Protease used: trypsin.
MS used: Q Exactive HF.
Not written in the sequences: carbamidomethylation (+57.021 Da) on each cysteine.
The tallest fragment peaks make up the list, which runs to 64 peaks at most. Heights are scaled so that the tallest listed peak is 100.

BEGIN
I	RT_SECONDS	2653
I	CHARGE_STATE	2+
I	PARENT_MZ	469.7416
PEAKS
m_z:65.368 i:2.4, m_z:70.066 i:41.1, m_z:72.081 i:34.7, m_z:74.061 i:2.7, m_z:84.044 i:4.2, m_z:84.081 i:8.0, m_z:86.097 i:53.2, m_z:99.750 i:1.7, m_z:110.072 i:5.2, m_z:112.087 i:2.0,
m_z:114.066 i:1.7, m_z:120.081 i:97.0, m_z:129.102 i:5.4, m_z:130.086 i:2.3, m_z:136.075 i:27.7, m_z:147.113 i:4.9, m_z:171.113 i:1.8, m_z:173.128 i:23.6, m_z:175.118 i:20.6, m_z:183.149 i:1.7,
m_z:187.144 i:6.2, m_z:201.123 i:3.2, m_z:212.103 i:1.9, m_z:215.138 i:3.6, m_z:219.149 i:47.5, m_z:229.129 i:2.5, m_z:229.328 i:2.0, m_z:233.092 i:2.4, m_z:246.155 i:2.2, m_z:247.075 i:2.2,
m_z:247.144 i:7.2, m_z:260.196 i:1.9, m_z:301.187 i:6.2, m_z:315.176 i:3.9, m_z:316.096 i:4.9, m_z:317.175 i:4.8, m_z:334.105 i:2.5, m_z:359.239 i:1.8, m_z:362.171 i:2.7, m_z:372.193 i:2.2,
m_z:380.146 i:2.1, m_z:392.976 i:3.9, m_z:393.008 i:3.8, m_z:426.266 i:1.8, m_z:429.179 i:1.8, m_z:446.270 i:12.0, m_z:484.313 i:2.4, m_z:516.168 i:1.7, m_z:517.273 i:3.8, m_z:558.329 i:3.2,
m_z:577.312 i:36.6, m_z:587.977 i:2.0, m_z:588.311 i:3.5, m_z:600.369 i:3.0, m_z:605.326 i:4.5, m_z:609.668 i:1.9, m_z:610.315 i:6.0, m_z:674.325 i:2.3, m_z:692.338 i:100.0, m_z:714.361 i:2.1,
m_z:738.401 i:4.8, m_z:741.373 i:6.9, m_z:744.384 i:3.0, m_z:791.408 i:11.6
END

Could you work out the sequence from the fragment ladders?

Precursor: m/z 469.7416; charge: 2+; neutral mass: 937.469 Da.

y ladder as read from the C-terminus, with water plus a proton (19.018) as the base:
y1 175.118: +156.100 = R
y2 246.155: +71.037 = A
y3 359.239: +113.084 = L/I
y4 446.270: +87.031 = S
y5 577.312: +131.042 = M
y6 692.338: +115.026 = D
y7 791.408: +99.070 = V
Final y -> MH+: 147.07 = F

Series: b; read from: N-terminus; start: a proton (1.007):
b2 247.144: +246.137 = perhaps F + V (order unknown)
b3 362.171: +115.027 = D

FVDMSIAR matches; calculated mass 937.469 Da. The masses do not tell L from I, so that choice is not read from the ladders.

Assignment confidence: 0.99
Assigned peaks: 72.08 (V immonium); 86.10 (L/I immonium); 112.09 (R-NH3 immonium); 120.08 (F immonium); 173.13 (internal SI-CO); 175.12 (y1); 201.12 (internal SI); 219.15 (a2); 246.16 (y2); 247.08 (internal DM); 247.14 (b2); 316.10 (internal DMS-H2O); 334.11 (internal DMS); 359.24 (y3); 362.17 (b3); 446.27 (y4); 577.31 (y5); 674.33 (y6-H2O); 692.34 (y6); 791.41 (y7)